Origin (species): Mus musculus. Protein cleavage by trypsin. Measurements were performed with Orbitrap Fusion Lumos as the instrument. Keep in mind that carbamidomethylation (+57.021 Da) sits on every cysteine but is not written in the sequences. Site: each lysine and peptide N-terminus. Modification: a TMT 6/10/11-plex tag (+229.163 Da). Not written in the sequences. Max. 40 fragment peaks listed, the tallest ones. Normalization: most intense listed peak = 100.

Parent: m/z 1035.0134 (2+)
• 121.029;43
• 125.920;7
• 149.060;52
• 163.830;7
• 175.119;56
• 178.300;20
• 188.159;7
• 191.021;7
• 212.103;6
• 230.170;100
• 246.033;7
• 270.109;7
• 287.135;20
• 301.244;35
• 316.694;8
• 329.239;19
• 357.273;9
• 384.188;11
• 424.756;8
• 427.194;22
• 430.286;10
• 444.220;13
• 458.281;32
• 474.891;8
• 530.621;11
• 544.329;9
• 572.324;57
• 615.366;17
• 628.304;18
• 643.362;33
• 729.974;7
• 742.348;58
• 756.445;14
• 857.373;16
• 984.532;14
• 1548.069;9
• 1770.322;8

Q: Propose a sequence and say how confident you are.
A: VENALNNLDDNPSPGDR
Estimated confidence: 99%

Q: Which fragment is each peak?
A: [(175.12, "y(1)"), (212.10, "int(NP)"), (230.17, "cleaved tag"), (270.11, "int(PGD)"), (301.24, "a(1)"), (329.24, "b(1)"), (427.19, "y(4)-NH3"), (430.29, "a(2)"), (444.22, "y(4)"), (458.28, "b(2)"), (544.33, "a(3)"), (572.32, "b(3)"), (615.37, "a(4)"), (628.30, "y(6)"), (643.36, "b(4)"), (742.35, "y(7)"), (756.45, "b(5)"), (857.37, "y(8)"), (984.53, "b(7)")]

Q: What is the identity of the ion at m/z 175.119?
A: Assignment for m/z 175.119: y(1), i.e. the last residue (R), charge 1+.

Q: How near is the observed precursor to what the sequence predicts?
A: That is an error of +4.7 ppm, since the calculated m/z is 1035.0085.